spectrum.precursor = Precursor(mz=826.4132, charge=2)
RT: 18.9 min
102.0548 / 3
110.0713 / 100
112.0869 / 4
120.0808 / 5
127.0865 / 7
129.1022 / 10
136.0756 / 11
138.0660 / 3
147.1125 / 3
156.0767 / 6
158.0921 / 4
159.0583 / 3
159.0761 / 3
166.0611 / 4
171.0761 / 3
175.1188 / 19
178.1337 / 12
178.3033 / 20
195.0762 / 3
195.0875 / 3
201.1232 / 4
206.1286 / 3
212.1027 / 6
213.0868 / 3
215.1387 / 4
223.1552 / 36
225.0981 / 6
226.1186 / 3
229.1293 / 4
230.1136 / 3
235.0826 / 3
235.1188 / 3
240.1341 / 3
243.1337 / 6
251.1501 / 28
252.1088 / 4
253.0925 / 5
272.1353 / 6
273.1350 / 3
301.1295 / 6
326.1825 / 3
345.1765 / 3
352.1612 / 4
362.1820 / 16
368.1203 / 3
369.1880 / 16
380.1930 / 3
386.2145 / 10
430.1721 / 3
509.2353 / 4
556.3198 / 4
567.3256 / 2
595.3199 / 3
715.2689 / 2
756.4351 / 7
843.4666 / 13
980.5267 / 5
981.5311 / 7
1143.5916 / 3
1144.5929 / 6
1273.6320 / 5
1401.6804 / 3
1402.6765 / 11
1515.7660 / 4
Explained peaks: y1 at 175.1188, y3 at 386.2145, y5 at 556.3198, y7 at 756.4351, y8 at 843.4666, y9 at 980.5267, y10 at 1143.5916, y12 at 1401.6804, b2 at 251.1501, b3 at 380.1930, b4 at 509.2353, y1-NH3 at 158.0921, y2-NH3 at 272.1353, y3-NH3 at 369.1880, b3-H2O at 362.1820, a2 at 223.1552, int(SL) at 201.1232, int(PN) at 212.1027, int(LE-CO) at 215.1387, int(HS) at 225.0981, int(LE) at 243.1337, int(YH-CO) at 273.1350, int(YH) at 301.1295, int(SSLG) at 345.1765, int(EYH) at 430.1721, immonium E at 102.0548, immonium H at 110.0713, immonium R-NH3 at 112.0869, immonium Y at 136.0756
Hits:
* HLEEYHSSLGLPNR (confident, 99%)
Modifications: none; Precursor error: +0.3 ppm; Bond coverage: 9 of 13; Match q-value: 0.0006; Stretches of unproven order: H1-L2, S8-L9, G10-L11, P12-N13

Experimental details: Organism(s): Scylla paramamosain. Proteins were subjected to digestion with trypsin. The instrument in this experiment was Orbitrap Fusion Lumos; ions were fragmented by HCD.